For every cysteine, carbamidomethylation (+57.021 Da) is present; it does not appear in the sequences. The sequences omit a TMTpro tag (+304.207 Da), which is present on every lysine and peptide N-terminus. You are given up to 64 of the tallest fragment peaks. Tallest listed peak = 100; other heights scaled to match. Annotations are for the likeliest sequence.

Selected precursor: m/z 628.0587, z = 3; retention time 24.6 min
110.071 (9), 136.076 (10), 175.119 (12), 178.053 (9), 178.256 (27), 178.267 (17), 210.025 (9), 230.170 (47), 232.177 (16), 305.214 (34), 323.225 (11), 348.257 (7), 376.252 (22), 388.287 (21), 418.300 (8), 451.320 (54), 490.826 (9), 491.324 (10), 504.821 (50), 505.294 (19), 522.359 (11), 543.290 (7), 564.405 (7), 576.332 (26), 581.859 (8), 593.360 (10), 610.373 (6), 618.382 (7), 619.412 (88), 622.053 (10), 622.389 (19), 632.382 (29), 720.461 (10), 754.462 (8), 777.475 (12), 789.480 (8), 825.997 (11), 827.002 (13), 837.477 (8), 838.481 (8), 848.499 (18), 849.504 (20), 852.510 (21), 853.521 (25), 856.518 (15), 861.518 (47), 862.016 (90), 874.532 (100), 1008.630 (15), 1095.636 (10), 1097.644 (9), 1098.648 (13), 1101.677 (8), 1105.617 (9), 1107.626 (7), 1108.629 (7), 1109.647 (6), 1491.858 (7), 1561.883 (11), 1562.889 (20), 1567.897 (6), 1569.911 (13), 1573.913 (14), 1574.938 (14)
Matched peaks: 451.32 = y1 | 522.36 = y2 | 619.41 = y3 | 720.46 = y4 | 777.48 = y5 | 874.53 = y6 | 376.25 = b1 | 505.29 = b2 | 576.33 = b3 | 1008.63 = b4 | 504.82 = b4(2+) | 581.86 = b6(2+) | 632.38 = b7(2+) | 856.52 = y6-H2O | 348.26 = a1 | 622.05 = parent-H2O(3+) | 622.39 = parent-NH3(3+) | 305.21 = tag ion
Match: AEAKPGTPAK (confidence 99%)
PTMs: only the fixed ones | Precursor error: +2.0 ppm | Matched intensity: 44% | Bond coverage: 9 of 9 | From protein: Nucleolar and coiled-body phosphoprotein 1 (Nolc1, E9Q5C9) | Location: 206-215 | Precursor neutral mass: 1881.154 Da

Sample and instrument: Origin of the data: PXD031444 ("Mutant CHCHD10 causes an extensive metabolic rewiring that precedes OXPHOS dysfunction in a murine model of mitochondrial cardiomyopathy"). The sample analysed here came from Mus musculus. Sample conditions: material: heart. Digestion protease: trypsin. Fragmentation: HCD; instrument: Orbitrap Fusion Lumos.